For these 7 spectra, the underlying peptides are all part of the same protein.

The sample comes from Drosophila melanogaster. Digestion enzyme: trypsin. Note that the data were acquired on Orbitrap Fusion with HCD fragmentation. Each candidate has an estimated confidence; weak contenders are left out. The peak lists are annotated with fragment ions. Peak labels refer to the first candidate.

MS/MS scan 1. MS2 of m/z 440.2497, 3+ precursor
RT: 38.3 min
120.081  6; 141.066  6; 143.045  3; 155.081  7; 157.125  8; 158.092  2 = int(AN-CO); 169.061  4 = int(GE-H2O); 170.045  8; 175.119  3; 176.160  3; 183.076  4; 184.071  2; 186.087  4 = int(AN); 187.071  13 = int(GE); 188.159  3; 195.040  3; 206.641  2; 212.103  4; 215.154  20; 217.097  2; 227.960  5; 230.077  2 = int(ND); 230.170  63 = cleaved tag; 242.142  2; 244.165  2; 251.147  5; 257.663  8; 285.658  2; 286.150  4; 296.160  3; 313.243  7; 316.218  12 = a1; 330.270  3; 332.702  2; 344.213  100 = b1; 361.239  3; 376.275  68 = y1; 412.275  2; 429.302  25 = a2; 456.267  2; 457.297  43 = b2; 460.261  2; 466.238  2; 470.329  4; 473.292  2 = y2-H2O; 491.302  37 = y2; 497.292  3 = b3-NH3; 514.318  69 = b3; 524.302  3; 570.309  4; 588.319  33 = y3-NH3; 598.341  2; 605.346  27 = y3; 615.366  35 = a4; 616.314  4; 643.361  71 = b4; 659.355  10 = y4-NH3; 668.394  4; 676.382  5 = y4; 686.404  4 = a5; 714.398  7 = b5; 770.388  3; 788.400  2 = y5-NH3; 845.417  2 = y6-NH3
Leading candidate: [TMT6plex]-NIGEANDK[TMT6plex]
Certainty: very high

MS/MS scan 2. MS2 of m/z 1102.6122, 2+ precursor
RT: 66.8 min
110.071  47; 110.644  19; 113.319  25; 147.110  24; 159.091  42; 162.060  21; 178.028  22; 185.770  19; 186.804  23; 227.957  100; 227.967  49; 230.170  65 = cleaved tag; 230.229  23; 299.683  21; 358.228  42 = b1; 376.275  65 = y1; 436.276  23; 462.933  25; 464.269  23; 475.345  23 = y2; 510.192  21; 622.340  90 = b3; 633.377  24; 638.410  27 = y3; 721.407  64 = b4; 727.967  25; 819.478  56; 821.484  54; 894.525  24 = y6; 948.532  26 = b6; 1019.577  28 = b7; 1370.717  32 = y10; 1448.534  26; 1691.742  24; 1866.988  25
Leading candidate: [TMT6plex]-QTYVLNAQYGAQYVK[TMT6plex]
Certainty: very high

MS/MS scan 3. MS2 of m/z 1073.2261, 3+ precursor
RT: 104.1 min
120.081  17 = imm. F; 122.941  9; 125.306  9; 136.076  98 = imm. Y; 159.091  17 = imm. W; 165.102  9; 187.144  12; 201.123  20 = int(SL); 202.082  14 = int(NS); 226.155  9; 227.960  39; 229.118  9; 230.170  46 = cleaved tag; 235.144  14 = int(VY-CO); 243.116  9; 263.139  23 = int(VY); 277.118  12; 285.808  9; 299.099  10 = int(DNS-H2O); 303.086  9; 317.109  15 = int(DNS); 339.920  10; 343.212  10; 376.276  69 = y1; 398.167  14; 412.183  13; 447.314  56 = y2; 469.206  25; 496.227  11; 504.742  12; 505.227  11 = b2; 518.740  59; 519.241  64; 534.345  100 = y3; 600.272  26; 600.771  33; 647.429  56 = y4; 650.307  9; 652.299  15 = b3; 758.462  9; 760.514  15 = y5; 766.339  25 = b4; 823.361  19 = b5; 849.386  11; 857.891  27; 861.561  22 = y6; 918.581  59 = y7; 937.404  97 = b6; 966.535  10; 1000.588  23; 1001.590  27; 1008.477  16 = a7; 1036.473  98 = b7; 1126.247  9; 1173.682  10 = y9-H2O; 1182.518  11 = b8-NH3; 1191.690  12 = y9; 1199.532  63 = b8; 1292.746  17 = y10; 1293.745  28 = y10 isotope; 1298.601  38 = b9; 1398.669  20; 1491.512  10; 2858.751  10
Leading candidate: [TMT6plex]-C[Carbamidomethyl]DFNGNVYVVDNSLVTSWGTLLSAK[TMT6plex]
Certainty: very high

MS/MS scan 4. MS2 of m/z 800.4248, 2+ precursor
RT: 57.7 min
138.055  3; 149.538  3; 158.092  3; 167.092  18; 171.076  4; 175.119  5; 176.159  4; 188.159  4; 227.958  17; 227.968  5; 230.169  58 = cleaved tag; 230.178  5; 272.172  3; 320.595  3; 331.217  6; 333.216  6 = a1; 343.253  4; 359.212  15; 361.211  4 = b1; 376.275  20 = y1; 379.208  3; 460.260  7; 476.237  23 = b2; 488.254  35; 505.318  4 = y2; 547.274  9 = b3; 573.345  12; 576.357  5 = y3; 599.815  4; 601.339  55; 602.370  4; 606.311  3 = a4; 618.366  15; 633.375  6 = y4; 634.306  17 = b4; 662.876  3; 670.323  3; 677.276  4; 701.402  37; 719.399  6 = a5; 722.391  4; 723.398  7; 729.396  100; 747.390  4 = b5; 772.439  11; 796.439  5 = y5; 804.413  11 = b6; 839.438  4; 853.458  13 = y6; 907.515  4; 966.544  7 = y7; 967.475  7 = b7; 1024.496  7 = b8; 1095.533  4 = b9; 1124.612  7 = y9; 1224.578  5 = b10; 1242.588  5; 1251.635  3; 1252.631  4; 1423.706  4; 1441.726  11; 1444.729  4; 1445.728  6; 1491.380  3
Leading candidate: [TMT6plex]-MDASLGYGAEK[TMT6plex]
Certainty: very high

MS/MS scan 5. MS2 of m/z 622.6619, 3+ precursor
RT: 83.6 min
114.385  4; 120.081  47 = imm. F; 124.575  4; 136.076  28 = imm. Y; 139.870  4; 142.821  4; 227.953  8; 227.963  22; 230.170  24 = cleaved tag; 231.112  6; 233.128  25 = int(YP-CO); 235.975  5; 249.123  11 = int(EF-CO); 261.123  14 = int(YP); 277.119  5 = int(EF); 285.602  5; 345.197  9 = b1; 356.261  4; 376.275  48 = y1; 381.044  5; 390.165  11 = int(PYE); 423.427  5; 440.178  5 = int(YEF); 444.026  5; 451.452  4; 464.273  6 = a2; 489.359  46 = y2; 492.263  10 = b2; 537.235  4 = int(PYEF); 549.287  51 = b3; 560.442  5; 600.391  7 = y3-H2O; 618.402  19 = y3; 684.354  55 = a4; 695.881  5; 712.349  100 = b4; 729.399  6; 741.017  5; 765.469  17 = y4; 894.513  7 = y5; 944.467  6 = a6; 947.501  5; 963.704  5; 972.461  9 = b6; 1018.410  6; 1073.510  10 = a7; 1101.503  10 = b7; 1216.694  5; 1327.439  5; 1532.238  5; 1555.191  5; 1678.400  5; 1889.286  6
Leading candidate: [TMT6plex]-DFGYPYEFELK[TMT6plex]
Certainty: very high

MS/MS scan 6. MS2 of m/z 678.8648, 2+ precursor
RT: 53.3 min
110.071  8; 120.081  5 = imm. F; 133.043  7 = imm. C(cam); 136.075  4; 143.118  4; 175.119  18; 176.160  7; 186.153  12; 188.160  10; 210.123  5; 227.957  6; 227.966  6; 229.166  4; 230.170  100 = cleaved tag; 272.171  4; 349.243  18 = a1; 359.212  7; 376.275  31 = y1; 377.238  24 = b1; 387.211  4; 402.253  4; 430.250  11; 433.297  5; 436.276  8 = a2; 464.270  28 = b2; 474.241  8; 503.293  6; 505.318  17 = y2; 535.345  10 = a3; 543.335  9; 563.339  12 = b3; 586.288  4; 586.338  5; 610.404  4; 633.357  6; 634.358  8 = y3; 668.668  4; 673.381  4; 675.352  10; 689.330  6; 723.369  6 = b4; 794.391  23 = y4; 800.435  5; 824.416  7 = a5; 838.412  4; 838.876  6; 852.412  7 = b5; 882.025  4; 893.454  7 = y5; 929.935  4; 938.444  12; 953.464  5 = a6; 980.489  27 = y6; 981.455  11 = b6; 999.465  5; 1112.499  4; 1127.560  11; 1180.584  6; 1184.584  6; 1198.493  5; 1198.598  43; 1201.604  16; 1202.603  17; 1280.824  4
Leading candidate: [TMT6plex]-FSVC[Carbamidomethyl]EEK[TMT6plex]
Certainty: very high

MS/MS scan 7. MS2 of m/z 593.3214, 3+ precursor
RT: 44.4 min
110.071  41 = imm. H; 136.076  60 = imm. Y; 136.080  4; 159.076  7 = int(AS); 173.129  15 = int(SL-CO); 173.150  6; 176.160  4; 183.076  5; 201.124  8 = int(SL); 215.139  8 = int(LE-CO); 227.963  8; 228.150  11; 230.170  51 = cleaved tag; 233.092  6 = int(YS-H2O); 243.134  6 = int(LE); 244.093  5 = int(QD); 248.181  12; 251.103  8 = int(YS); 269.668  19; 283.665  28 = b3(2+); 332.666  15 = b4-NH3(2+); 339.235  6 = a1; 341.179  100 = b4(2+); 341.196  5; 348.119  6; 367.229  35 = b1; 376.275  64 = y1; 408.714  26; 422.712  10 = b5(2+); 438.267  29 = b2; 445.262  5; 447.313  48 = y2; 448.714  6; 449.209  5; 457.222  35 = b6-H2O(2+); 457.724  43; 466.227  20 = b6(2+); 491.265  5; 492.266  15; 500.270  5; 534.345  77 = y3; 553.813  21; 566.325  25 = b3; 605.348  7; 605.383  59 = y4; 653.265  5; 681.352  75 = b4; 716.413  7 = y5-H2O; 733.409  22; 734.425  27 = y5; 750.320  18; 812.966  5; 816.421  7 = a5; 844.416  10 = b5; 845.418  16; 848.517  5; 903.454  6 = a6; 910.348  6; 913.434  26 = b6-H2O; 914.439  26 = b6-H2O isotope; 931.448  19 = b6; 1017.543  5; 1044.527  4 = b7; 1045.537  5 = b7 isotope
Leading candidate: [TMT6plex]-HAQDYSLEASAK[TMT6plex]
Certainty: very high

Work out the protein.
Apolipophorins (apolpp, Q9V496).